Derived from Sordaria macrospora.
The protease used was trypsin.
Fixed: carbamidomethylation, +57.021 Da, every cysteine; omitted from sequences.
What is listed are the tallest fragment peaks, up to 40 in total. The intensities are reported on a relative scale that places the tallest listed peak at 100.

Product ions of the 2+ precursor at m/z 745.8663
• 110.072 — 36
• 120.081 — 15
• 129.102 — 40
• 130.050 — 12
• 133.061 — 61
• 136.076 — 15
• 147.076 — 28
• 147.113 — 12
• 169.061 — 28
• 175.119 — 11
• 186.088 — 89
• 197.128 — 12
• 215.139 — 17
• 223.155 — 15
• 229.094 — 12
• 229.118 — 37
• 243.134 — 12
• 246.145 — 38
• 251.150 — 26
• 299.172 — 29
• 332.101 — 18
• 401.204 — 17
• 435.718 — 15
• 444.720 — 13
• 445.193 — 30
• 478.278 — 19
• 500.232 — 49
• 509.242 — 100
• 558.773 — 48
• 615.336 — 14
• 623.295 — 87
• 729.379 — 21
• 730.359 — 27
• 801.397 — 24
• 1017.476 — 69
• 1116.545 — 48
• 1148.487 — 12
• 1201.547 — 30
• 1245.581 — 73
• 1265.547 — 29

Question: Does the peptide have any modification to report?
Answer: Nope.

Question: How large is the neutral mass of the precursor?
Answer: Subtract 1.00728 from the m/z and multiply the result by 2: 1489.718 Da.

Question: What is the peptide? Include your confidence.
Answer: {"HLNIHDASEVELN": "very high"}

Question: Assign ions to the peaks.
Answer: 133.06 [y(1)]; 246.15 [y(2)]; 251.15 [b(2)]; 478.28 [b(4)]; 615.34 [b(5)]; 730.36 [b(6)]; 801.40 [b(7)]; 401.20 [b(7)++]; 444.72 [b(8)++]; 1017.48 [b(9)]; 509.24 [b(9)++]; 1116.55 [b(10)]; 558.77 [b(10)++]; 1245.58 [b(11)]; 623.30 [b(11)++]; 229.12 [y(2)-NH3]; 435.72 [b(8)-H2O++]; 500.23 [b(9)-H2O++]; 223.16 [a(2)]; 215.14 [internal-EL-CO]; 243.13 [internal-EL]; 445.19 [internal-SEVE]; 110.07 [imm. H]

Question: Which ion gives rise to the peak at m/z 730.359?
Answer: m/z 730.359, ion b(6), the first 6 residues (HLNIHD), charge 1+.

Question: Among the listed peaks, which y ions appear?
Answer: y1 and y2.